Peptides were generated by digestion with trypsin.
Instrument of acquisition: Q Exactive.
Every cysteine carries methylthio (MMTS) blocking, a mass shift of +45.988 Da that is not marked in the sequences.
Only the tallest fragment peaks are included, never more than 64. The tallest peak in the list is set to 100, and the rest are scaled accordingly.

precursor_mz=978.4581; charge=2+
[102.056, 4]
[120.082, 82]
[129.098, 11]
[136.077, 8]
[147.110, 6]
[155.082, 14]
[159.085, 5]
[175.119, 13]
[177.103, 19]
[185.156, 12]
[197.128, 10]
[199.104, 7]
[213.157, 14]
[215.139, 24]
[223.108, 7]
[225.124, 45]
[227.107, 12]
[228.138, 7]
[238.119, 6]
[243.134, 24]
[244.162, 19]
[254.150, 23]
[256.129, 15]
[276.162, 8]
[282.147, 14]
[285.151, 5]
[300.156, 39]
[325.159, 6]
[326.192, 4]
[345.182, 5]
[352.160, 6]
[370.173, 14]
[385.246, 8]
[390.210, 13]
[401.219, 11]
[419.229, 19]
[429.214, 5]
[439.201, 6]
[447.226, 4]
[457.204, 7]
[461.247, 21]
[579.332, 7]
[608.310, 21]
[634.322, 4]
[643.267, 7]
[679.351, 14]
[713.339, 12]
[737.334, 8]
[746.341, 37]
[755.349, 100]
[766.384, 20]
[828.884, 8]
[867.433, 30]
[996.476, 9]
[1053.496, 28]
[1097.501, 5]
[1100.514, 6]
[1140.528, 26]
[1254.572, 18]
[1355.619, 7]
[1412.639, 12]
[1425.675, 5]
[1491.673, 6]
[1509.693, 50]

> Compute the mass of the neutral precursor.
M = (m/z − 1.00728) × 2 = 1954.902 Da.

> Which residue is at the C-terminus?
R, that is, arginine.

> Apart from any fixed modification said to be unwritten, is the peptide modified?
Modifications to report: none.

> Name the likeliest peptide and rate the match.
ELGFPGTNSGETSAFANTR
Match probability: 99%
Competing matches: none

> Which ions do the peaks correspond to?
175.119 = y1 | 390.210 = y3 | 461.247 = y4 | 608.310 = y5 | 679.351 = y6 | 766.384 = y7 | 867.433 = y8 | 996.476 = y9 | 1053.496 = y10 | 1140.528 = y11 | 1254.572 = y12 | 1355.619 = y13 | 1412.639 = y14 | 1509.693 = y15 | 755.349 = y15++ | 828.884 = y16++ | 243.134 = b2 | 300.156 = b3 | 447.226 = b4 | 1491.673 = y15-H2O | 746.341 = y15-H2O++ | 225.124 = b2-H2O | 282.147 = b3-H2O | 429.214 = b4-H2O | 102.056 = a1 | 215.139 = a2 | 419.229 = a4 | 155.082 = int. PG | 238.119 = int. PGT-H2O | 256.129 = int. PGT | 370.173 = int. PGTN | 457.204 = int. PGTNS | 120.082 = imm F

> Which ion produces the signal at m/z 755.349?
At m/z 755.349 the ion is y15++, which denotes the last 15 residues (PGTNSGETSAFANTR), charge 2+.

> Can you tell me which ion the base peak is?
At m/z 755.349: y15++, corresponding to the last 15 residues (PGTNSGETSAFANTR), charge 2+.